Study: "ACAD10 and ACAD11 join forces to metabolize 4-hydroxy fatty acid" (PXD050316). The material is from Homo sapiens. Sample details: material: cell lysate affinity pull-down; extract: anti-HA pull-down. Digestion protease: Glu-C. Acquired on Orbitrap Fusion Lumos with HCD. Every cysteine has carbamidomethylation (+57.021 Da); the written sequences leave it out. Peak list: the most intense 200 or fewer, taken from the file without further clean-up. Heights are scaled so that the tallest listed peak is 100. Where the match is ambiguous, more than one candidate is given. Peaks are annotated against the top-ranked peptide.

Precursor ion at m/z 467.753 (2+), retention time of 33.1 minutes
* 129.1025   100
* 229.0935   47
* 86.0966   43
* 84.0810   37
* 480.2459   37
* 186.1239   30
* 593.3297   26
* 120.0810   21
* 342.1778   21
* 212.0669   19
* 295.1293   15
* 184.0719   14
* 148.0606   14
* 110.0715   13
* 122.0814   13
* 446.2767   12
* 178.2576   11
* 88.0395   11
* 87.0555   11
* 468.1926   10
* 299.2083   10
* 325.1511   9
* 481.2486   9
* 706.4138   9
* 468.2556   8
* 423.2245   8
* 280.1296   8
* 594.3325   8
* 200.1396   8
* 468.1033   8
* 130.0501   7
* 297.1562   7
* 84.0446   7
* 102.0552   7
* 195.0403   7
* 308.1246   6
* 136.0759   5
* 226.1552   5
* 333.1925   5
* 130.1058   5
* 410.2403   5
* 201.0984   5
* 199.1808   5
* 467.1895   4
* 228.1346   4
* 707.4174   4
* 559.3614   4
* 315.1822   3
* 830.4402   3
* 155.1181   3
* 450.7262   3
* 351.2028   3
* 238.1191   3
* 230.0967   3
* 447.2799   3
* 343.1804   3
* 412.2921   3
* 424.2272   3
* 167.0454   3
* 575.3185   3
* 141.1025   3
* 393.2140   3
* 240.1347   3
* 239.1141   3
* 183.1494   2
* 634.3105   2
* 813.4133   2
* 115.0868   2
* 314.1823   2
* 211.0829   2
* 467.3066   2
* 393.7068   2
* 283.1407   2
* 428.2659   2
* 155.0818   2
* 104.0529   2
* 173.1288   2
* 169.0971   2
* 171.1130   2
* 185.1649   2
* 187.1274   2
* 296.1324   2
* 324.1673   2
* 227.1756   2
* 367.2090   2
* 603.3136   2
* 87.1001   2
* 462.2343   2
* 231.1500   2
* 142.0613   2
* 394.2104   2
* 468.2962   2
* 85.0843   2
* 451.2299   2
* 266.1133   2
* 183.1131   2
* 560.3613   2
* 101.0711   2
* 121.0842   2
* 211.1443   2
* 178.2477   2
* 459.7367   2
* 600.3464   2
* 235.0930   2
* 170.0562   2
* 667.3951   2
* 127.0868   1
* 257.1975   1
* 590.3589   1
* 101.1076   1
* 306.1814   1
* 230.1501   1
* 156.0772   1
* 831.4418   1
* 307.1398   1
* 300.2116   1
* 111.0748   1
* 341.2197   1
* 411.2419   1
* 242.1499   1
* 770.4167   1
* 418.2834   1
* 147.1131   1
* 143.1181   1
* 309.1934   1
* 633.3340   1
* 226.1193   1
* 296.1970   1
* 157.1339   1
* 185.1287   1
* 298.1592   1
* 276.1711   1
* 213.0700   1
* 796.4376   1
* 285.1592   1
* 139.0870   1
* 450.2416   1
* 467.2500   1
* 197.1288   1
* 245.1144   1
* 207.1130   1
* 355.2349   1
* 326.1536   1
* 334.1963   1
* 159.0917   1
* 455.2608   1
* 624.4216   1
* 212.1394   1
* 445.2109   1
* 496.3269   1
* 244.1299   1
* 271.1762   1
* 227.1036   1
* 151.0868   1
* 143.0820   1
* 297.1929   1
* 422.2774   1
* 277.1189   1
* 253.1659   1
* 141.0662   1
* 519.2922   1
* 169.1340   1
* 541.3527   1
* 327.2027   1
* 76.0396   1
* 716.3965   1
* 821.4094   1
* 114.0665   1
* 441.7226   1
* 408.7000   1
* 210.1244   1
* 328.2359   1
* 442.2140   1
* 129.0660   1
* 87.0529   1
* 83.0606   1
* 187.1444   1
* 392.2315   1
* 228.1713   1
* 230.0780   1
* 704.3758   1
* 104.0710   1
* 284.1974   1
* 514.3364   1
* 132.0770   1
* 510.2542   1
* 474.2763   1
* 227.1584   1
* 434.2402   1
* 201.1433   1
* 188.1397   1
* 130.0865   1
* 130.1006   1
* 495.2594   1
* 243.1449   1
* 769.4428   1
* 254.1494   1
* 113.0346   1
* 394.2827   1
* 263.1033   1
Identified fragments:
84.0446 imm(E-18)
84.0810 imm(K-17)
85.0843 imm(K-17) isotope
86.0966 imm(L/I)
87.0555 a1
87.1001 imm(L/I) isotope
101.1076 imm(K)
102.0552 imm(E)
120.0810 imm(F)
121.0842 imm(F) isotope
130.0501 y1-18
143.1181 int LG-28
148.0606 y1
171.1130 int LG
186.1239 int GK
187.1274 int GK isotope
199.1808 int LL-28
200.1396 int NL-28
201.0984 a2
201.1433 int NL-28 isotope
211.0829 b2-18
212.0669 b2-17
213.0700 b2-17 isotope
227.1756 int LL
228.1346 int NL
229.0935 b2
230.0967 b2 isotope
276.1711 int KF
277.1189 y2-18
284.1974 int LLG
295.1293 y2
296.1324 y2 isotope
299.2083 int LGK
300.2116 int LGK isotope
314.1823 a3
324.1673 b3-18
325.1511 b3-17
326.1536 b3-17 isotope
333.1925 int GKF
334.1963 int GKF isotope
341.2197 int NLL
342.1778 b3
343.1804 b3 isotope
412.2921 int LLGK
423.2245 y3
424.2272 y3 isotope
446.2767 int LGKF
447.2799 int LGKF isotope
455.2608 b4
462.2343 y4-18
480.2459 y4
481.2486 y4 isotope
495.2594 b5-17
575.3185 y5-18
593.3297 y5
594.3325 y5 isotope
706.4138 y6
707.4174 y6 isotope
769.4428 b7-18
770.4167 b7-17
Possible sequences:
  NNLLGKFE | 0.99
Modifications: none
Chemical formula: C42H67N11O13
Theoretical neutral mass: 933.4920 Da
Intensity explained: 54%
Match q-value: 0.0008
Protein match: Heat shock cognate 71 kDa protein (HSPA8, P11142)
Position in protein: 453-460